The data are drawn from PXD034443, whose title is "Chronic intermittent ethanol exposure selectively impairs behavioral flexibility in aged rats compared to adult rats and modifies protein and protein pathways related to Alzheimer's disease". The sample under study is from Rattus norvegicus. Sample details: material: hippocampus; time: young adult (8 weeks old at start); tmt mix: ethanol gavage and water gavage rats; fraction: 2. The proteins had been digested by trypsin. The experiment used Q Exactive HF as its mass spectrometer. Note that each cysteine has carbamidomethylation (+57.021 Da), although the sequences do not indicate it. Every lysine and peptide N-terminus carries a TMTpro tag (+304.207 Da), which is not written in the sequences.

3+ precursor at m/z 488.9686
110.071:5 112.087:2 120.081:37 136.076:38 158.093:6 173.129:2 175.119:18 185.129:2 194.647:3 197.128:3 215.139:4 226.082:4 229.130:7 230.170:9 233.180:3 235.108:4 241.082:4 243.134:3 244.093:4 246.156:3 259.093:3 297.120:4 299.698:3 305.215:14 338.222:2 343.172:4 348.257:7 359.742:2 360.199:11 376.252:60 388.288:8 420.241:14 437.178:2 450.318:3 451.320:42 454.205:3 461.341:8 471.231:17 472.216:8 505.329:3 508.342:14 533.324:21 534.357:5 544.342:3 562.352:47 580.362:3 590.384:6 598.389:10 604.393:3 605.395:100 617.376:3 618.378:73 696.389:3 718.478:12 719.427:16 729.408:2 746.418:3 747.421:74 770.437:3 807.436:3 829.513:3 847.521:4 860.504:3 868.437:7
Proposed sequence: ALEELAT(-18.01)K [90%]
Elemental formula: C54[13C]14H115N11[15N]4O19
Error: -0.3 ppm
Backbone bonds with an ion: 6 of 7
From protein: Tubulin polymerization-promoting protein family member 3 (Tppp3, Q5PPN5)
Position in protein: 78-85
Precursor neutral mass: 1463.884 Da
Residues the ladder does not order: L2-E3
Explained peaks:
451.320	y1+
534.357	y2+
605.395	y3+
718.478	y4+
359.742	y4++
847.521	y5+
376.252	b1+
618.378	b3+
747.421	b4+
860.504	b5+
829.513	y5-H2O+
729.408	b4-H2O+
348.257	a1+
461.341	a2+
590.384	a3+
719.427	a4+
185.129	internal LA
215.139	internal LE-CO
241.082	internal EE-H2O
243.134	internal LE
259.093	internal EE
305.215	tag ion